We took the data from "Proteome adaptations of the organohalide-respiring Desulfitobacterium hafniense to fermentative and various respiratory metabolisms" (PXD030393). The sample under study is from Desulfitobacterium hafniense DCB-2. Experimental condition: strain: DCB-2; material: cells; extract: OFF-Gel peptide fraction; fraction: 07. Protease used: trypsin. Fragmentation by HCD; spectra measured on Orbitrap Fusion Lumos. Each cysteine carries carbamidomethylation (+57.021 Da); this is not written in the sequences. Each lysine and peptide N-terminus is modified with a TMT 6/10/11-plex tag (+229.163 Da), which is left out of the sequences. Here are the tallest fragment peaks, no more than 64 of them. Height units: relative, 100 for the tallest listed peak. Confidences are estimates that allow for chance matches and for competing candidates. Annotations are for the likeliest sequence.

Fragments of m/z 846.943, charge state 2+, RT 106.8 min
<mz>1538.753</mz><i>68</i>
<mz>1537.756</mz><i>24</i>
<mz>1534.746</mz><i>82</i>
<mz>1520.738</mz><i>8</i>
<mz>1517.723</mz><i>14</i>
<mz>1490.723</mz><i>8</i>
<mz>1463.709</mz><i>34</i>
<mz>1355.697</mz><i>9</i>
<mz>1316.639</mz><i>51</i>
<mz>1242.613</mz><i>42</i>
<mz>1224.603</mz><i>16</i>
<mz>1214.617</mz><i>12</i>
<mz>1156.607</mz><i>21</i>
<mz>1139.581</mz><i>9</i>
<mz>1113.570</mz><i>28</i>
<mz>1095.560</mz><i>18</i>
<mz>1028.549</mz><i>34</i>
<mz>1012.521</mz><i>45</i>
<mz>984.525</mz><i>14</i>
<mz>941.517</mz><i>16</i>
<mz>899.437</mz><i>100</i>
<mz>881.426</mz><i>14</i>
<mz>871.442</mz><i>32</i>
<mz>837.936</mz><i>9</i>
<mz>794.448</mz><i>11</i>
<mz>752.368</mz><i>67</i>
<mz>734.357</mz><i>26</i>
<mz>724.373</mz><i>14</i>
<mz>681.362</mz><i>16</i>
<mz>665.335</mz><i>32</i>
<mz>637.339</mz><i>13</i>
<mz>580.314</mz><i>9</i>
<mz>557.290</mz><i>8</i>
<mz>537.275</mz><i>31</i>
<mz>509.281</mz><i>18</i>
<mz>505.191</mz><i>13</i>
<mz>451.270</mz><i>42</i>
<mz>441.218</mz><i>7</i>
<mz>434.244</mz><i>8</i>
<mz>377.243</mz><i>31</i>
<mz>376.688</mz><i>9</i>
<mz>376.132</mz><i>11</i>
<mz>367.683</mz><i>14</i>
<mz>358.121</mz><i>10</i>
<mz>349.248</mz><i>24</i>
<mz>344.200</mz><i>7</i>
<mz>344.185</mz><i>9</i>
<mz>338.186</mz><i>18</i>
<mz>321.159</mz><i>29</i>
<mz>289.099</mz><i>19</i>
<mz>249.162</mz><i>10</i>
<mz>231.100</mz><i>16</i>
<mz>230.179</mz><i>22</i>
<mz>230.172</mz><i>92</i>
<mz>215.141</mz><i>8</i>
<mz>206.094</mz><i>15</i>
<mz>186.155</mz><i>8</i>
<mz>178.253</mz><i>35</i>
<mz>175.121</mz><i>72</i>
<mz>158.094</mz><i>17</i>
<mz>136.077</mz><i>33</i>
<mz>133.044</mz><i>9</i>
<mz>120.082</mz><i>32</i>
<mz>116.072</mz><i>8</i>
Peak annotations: {"y1 +R": 175.12, "y2 +Y": 338.19, "y3 +L": 451.27, "y4 +E": 580.31, "y5 +T": 681.36, "y6 +I": 794.45, "y7 +F": 941.52, "y8 +S": 1028.55, "y9 +Q": 1156.61, "y10 +C": 1316.64, "b1 +F": 377.24, "b2 +C": 537.28, "b3 +Q": 665.34, "b4 +S": 752.37, "b5 +F": 899.44, "b6 +I": 1012.52, "b7 +T": 1113.57, "b8 +E": 1242.61, "b9 +L": 1355.70, "y1-NH3": 158.09, "y2-NH3": 321.16, "y3-NH3": 434.24, "y9-NH3": 1139.58, "b4-H2O": 734.36, "b5-H2O": 881.43, "b7-H2O": 1095.56, "b8-H2O": 1224.60, "a1": 349.25, "a2": 509.28, "a3": 637.34, "a4": 724.37, "a5": 871.44, "a6": 984.53, "a8": 1214.62, "p-H2O++": 837.94, "IT internal": 215.14, "TE internal": 231.10, "CQ internal": 289.10, "ITE internal": 344.19, "CQS-H2O internal": 358.12, "CQS internal": 376.13, "imm F": 120.08, "imm C(cam)": 133.04, "imm Y": 136.08, "tag ion": 230.17}
Potential peptides: {"FCQSFITELYR": 0.99}
Chemical formula: C75[13C]4H118N17[15N]O21S; From protein: Glutamate dehydrogenase (Dhaf_4852, B8G0B1); Species: Desulfitobacterium hafniense; Observed mass: 1691.871 Da